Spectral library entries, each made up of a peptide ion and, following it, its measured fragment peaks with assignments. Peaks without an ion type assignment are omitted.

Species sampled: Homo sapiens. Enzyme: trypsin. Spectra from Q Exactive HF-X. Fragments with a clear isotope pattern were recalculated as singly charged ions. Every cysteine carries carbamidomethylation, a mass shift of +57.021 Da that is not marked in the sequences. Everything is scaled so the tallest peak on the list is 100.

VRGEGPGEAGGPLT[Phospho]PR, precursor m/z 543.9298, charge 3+
BEGIN PEAKS
mz 782.383 intens 100 [b8],
mz 272.173 intens 85 [y2],
mz 663.324 intens 67 [y5],
mz 679.394 intens 55 [y7-H3PO4],
mz 653.338 intens 52 [b7],
mz 499.264 intens 39 [b5],
mz 565.349 intens 34 [y5-H3PO4],
mz 777.368 intens 33 [y7],
mz 720.347 intens 25 [y6],
mz 754.386 intens 22 [a8],
mz 750.428 intens 20 [y8-H3PO4],
mz 622.372 intens 19 [y6-H3PO4],
mz 853.421 intens 18 [b9],
mz 967.463 intens 16 [b11],
mz 468.294 intens 13 [y4-H3PO4],
mz 442.241 intens 13 [b4],
mz 910.443 intens 11 [b10],
mz 355.210 intens 10 [y3-H3PO4],
mz 848.406 intens 10 [y8],
mz 764.376 intens 10 [b8-H2O],
mz 825.420 intens 10 [a9],
mz 566.271 intens 9 [y4],
mz 453.186 intens 7 [y3],
mz 882.445 intens 6 [a10]
END PEAKS
How sure: 99%